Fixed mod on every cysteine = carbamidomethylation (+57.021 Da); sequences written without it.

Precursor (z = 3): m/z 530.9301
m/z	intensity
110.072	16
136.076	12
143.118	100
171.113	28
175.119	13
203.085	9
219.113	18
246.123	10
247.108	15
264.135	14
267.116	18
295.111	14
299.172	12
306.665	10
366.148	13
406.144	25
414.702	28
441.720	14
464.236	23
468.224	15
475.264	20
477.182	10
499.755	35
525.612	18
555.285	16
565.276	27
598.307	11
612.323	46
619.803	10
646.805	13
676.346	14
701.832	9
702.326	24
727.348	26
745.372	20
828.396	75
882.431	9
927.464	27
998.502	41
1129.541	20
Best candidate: GIQYMAVTDHNSVR (firm, 99%)
Calculated monoisotopic mass: 1589.7620 Da | Precursor mass error: +4.0 ppm | Share of listed intensity explained: 77% | Cleavages seen: 10 of 13 | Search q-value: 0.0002 | From protein: PHP domain protein (ANACAC_02841, B0MH79) | Organism: Anaerostipes caccae
Matched peaks:
110.072	16	immonium H
136.076	12	immonium Y
143.118	100	a2
171.113	28	b2
175.119	13	y1
203.085	9	internal-MA
219.113	18	?
246.123	10	?
247.108	15	?
264.135	14	?
267.116	18	internal-YM-28
295.111	14	internal-YM
299.172	12	b3
306.665	10	y5^2
366.148	13	internal-YMA
406.144	25	?
414.702	28	y7^2
441.720	14	?
464.236	23	y8^2
468.224	15	?
475.264	20	y4
477.182	10	?
499.755	35	y9^2
525.612	18	?
555.285	16	?
565.276	27	y10^2
598.307	11	?
612.323	46	y5
619.803	10	?
646.805	13	y11^2
676.346	14	?
701.832	9	y12-18^2
702.326	24	y12-17^2
727.348	26	y6
745.372	20	b7-18
828.396	75	y7
882.431	9	?
927.464	27	y8
998.502	41	y9
1129.541	20	y10

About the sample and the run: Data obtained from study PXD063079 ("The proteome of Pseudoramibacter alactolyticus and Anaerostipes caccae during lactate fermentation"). Species in the dataset: Anaerostipes caccae and Pseudoramibacter alactolyticus. Mid-exponential cell pellets lysed by bead beating in deoxycholate/B-PER, TCA precipitation, reduction/alkylation, trypsin digestion, C18 tip cleanup; label-free nanoLC-MS/MS on Q Exactive, C18, positive mode, Top10 DDA. Recorded for this sample: material: cells; time: mid-exponential phase. The enzyme used for digestion was trypsin. For these measurements the instrument was Q Exactive and fragmentation was done by HCD.